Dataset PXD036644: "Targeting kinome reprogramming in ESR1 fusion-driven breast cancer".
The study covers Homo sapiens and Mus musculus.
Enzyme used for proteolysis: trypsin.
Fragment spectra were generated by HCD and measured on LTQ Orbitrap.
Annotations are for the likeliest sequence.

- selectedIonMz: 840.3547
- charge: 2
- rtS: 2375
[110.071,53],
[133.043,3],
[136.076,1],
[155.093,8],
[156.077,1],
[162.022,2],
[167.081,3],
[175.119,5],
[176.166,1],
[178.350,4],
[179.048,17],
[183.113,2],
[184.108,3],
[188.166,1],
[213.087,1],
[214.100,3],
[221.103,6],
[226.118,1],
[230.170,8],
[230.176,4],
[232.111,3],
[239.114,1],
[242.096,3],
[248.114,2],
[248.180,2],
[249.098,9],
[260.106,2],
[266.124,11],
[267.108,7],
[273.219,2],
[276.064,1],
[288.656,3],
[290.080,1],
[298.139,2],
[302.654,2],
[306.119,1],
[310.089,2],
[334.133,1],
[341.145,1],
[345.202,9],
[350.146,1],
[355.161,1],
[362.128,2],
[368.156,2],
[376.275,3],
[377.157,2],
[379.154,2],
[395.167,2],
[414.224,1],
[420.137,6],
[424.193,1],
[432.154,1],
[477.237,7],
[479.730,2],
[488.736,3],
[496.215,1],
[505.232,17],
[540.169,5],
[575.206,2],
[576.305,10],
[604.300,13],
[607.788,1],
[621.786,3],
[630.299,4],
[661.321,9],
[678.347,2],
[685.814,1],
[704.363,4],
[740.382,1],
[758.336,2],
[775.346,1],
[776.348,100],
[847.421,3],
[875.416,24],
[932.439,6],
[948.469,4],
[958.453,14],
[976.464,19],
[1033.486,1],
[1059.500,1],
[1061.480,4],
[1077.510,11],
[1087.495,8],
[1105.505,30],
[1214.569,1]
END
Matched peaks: y(1) +C[+57.0215] (179.048); y(2) +M (310.089); y(4) +HQ (575.206); b(1) +[+229.1629]-D (345.202); b(2) +C[+57.0215] (505.232); b(3) +V (604.300); b(4) +G (661.321); b(5) +D (776.348); b(6) +V (875.416); b(7) +T (976.464); b(8) +E (1105.505); b(9)^2 +H (621.786); b(10)^2 +Q (685.814); y(3)-H2O (420.137); b(5)-H2O (758.336); b(7)-H2O (958.453); b(8)-H2O (1087.495); a(2) (477.237); a(3) (576.305); a(6) (847.421); a(7) (948.469); a(8) (1077.510); internal C[+57.0215]V-CO (232.111); internal EH-CO (239.114); internal EH-H2O (249.098); internal C[+57.0215]V (260.106); internal HQ (266.124); internal EH (267.108); internal TEH-H2O (350.146); internal TEH (368.156); internal EHQ-H2O (377.157); internal EHQ (395.167); internal C[+57.0215]VGD (432.154); internal TEHQ (496.215); immonium H (110.071); immonium C(cam) (133.043); intact tag (230.170)
Likeliest peptide: [+229.1629]-DC[+57.0215]VGDVTEHQMC[+57.0215] (0.99)
Mods: a TMT 6/10/11-plex tag on the N-terminus, carbamidomethylation on C2 and carbamidomethylation on C12; Formula: C63[13C]4H107N18[15N]O25S3; Theoretical neutral mass: 1678.6952 Da; Precursor mass error: -0.2 ppm; Intensity explained: 78%; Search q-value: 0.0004; Protein: Thrombospondin-2 (Thbs2, Q03350); Protein's organism: Mus musculus; Neutral mass: 1678.695 Da; Residues the ladder does not order: none